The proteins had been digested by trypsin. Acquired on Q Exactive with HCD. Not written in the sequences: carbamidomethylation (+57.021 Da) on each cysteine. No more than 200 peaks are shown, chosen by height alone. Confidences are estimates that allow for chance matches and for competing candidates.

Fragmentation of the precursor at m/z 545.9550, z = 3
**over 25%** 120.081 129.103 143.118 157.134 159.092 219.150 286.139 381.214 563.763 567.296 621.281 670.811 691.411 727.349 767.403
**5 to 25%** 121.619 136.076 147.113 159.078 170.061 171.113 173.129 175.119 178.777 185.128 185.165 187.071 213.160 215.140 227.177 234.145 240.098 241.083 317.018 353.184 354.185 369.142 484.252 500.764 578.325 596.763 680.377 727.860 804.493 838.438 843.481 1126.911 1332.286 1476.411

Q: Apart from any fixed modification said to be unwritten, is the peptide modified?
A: Nope.

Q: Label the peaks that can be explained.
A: immonium F at 120.081, y1-H2O at 129.103, a2 at 143.118, y1 at 147.113, immonium W at 159.092, b2 at 171.113, y2 at 234.145, y3 at 381.214, y4 at 567.296, y5 at 680.377, y6 at 767.403, y7 at 838.438

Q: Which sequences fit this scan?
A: AVLQEEQASLWFSK
Match confidence: high

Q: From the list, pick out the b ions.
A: b2.

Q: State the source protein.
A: pre-rRNA 2'-O-ribose RNA methyltransferase FTSJ3 (Ftsj3, Q9DBE9), residues 515 to 528.